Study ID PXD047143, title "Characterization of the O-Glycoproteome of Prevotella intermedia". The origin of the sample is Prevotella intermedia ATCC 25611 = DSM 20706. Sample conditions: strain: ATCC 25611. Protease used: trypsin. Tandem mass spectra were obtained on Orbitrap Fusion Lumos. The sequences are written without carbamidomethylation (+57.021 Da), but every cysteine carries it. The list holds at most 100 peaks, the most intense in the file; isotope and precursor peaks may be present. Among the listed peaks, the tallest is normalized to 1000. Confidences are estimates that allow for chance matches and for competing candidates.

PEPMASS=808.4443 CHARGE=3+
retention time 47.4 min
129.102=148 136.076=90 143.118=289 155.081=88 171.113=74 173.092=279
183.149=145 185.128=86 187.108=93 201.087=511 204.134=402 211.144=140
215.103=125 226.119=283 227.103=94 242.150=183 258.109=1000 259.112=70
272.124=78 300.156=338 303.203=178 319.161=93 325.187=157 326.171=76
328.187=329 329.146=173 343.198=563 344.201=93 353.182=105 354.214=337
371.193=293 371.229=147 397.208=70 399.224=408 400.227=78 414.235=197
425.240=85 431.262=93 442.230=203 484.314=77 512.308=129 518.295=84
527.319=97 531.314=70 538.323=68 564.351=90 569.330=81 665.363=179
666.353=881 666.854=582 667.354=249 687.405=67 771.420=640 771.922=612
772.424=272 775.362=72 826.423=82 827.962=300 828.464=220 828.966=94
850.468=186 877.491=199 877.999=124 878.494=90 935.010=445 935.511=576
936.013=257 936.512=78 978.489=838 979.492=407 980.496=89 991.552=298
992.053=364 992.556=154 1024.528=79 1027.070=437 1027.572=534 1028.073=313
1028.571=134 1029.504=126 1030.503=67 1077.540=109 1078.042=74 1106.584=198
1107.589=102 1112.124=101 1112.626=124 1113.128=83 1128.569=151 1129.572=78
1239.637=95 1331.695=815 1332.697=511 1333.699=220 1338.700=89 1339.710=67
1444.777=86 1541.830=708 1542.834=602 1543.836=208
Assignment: AEGIAIDVLPLPQKPTDFSGAVGK, secure
Elemental formula: C110H179N27O34 | Precursor error: +0.1 ppm | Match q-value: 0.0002 | Measured neutral mass: 2422.311 Da | Order taken from the database: A1-E2, P12-Q13, P15-D17, G20-A21, G23-K24
What each peak is: {"204.134": "y2 +GK", "303.203": "y3 +V", "431.262": "y5 +GA", "518.295": "y6 +S", "665.363": "y7 +F", "978.489": "y10 +PTD", "1106.584": "y11 +K", "1331.695": "y13 +PQ", "666.353": "y13^2", "1444.777": "y14 +L", "1541.830": "y15 +P", "771.420": "y15^2", "827.962": "y16^2 +L", "877.491": "y17^2 +V", "935.010": "y18^2 +D", "991.552": "y19^2 +I", "1027.070": "y20^2 +A", "1112.124": "y22^2 +GI", "201.087": "b2 +AE", "258.109": "b3 +G", "371.193": "b4 +I", "442.230": "b5 +A", "129.102": "y1-H2O", "187.108": "y2-NH3", "414.235": "y5-NH3", "353.182": "b4-H2O", "173.092": "a2", "343.198": "a4", "143.118": "internal GI-CO", "171.113": "internal GI", "183.149": "internal LP-CO", "185.128": "internal IA", "211.144": "internal LP", "215.103": "internal DV", "226.119": "internal PQ", "242.150": "internal GIA", "300.156": "internal EGI", "328.187": "internal IDV", "354.214": "internal PQK", "399.224": "internal AIDV", "425.240": "internal DVLP", "564.351": "internal PLPQK", "259.112": "b3+i", "344.201": "a4+i", "400.227": "internal AIDV+i", "666.854": "y13^2+i", "667.354": "y13^2+2i", "771.922": "y15^2+i", "772.424": "y15^2+2i", "828.464": "y16^2+i", "828.966": "y16^2+2i", "877.999": "y17^2+i", "878.494": "y17^2+2i", "935.511": "y18^2+i", "936.013": "y18^2+2i", "936.512": "y18^2+3i", "979.492": "y10+i", "980.496": "y10+2i", "992.053": "y19^2+i", "992.556": "y19^2+2i", "1027.572": "y20^2+i", "1028.073": "y20^2+2i", "1028.571": "y20^2+3i", "1107.589": "y11+i", "1112.626": "y22^2+i", "1113.128": "y22^2+2i", "1332.697": "y13+i", "1333.699": "y13+2i", "1542.834": "y15+i", "1543.836": "y15+2i"}